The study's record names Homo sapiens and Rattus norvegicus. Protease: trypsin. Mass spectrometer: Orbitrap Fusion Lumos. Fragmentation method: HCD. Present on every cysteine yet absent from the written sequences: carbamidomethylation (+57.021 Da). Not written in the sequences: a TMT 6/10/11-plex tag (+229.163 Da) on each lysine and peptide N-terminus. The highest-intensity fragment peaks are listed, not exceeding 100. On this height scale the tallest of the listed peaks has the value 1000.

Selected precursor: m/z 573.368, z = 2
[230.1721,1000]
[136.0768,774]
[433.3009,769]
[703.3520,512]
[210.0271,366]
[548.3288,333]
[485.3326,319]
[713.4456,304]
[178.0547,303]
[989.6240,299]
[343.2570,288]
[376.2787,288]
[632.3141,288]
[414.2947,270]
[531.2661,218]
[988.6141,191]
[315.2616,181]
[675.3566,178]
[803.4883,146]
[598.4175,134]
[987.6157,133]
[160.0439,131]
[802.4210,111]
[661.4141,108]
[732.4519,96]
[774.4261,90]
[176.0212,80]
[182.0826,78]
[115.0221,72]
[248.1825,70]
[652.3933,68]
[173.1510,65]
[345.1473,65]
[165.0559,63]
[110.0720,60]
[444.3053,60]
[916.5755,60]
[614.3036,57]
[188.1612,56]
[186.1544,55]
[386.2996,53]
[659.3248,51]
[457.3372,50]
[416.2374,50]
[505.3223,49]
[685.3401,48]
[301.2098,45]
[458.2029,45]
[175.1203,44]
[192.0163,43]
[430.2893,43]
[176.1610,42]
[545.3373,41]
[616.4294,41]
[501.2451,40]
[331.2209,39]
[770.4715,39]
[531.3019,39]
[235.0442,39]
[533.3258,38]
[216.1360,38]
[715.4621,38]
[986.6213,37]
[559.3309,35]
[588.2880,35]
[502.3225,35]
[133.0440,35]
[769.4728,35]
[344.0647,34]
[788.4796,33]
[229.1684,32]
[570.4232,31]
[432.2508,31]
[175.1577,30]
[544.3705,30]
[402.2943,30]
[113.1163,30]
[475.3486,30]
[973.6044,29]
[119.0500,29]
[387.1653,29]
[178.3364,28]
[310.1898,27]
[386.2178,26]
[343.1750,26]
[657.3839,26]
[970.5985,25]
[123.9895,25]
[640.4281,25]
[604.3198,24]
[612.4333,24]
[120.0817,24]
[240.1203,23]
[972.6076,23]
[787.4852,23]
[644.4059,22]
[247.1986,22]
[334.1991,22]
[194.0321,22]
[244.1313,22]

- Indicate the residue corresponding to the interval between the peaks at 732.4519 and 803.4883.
  Here the gap is 71.0364, a match for alanine (A) with its residue mass of 71.0371.

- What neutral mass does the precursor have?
  Taking the proton mass 1.00728 off the m/z and then multiplying by 2 gives 1144.721 Da.

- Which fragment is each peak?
  376.2787 y1 +K; 433.3009 y2 +G; 548.3288 y3 +N(deam); 661.4141 y4 +L; 732.4519 y5 +A; 803.4883 y6 +A; 343.2570 b1 +L; 414.2947 b2 +A; 485.3326 b3 +A; 598.4175 b4 +L; 713.4456 b5 +N(deam); 770.4715 b6 +G; 531.3019 y3-NH3; 315.2616 a1; 386.2996 a2; 457.3372 a3; 570.4232 a4; 230.1721 whole tag

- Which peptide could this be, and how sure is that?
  {"LAALN(deam)GK": "very strong"}